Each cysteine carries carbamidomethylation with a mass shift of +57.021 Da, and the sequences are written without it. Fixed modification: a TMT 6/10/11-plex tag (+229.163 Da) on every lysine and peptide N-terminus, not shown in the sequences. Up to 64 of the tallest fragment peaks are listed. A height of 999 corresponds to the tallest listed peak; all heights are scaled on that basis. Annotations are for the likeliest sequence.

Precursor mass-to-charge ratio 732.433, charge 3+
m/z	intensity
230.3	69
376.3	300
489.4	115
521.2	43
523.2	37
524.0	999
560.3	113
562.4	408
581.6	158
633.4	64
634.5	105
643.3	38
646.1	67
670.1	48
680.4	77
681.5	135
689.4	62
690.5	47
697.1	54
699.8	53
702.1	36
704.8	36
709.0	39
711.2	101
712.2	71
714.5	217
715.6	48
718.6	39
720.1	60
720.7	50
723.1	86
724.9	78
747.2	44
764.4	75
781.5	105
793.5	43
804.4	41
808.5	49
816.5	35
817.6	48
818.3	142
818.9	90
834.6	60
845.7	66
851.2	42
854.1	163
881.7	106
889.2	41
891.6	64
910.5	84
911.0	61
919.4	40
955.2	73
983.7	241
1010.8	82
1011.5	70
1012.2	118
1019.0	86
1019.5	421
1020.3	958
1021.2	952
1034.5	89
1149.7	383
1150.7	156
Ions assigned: y(1) +K = 376.3 | y(2) +L = 489.4 | y(3) +A = 560.3 | y(4) +E = 689.4 | y(5)^2 +K = 524.0 | y(6)^2 +D = 581.6 | y(7)^2 +E = 646.1 | y(8)^2 +A = 681.5 | y(9)^2 +S = 724.9 | y(10)^2 +L = 781.5 | y(12)^2 +SL = 881.7 | y(13)^2 +F = 955.2 | b(3) +GFS = 521.2 | b(4) +L = 634.5 | b(6) +LS = 834.6 | b(8) +AE = 1034.5 | b(9) +D = 1149.7 | b(11)^2 +KE = 818.3 | b(12)^2 +A = 854.1 | b(13)^2 +L = 910.5 | b(6)-H2O = 816.5 | b(9)+i = 1150.7
Putative peptide: GFSLLSAEDKEALK
Conf.: high
Modified residues: only the fixed ones; Formula: C91[13C]12H170N19[15N]3O29; Protein match: Poly [ADP-ribose] polymerase 1 (Parp1, P11103); Residues: 183-196; Organism: Mus musculus; Stretches of unproven order: none

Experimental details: Organism: Mus musculus. Conditions of this sample: strain: embryonic stem cells; material: cells; extract: CAPTURE2.0 biotin pull-down (biotinylated dCas9 with MIR-targeting sgRNAs). Digestion was done with trypsin. Tandem mass spectra were obtained on Orbitrap Eclipse by means of CID fragmentation. Fragments were measured at unit resolution, so match them within 0.5 m/z.